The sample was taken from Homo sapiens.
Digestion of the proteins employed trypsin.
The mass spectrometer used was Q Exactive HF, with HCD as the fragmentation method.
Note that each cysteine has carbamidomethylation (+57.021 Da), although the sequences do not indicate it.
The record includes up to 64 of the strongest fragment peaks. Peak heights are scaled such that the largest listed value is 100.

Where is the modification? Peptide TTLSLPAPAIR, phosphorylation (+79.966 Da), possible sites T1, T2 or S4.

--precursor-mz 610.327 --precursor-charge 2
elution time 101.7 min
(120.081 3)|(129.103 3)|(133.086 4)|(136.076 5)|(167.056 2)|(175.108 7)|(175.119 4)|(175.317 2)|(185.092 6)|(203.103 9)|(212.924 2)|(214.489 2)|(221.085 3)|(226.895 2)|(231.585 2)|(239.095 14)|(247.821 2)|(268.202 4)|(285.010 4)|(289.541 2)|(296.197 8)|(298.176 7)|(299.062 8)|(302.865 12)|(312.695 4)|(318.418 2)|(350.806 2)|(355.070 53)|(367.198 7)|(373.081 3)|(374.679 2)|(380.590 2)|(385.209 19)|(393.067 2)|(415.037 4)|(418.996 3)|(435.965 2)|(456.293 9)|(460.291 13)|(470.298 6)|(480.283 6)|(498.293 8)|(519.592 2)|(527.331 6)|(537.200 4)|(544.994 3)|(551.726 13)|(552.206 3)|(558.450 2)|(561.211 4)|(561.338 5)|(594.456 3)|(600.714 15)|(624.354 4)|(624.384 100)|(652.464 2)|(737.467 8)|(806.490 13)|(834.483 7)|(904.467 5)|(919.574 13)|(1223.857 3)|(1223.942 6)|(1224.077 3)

b2 at 203.103 and y8 at 904.467: consistent with S4, not with T2. S4 accounts for b2 at 203.103 and y8 at 904.467, which T1 cannot do. Site: S4. Peptide: TTLS[Phospho]LPAPAIR.

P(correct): 99%
Fragment annotation: 175.11 (a2), 175.12 (y1), 185.09 (b2-18), 203.10 (b2), 298.18 (b3-18), 312.70 (y6^2), 385.21 (b4-98), 456.29 (y4), 460.29 (y9-98^2), 498.29 (b5-98), 527.33 (y5), 561.34 (precursor-98^2), 624.38 (y6), 737.47 (y7), 806.49 (y8-98), 904.47 (y8), 919.57 (y9-98)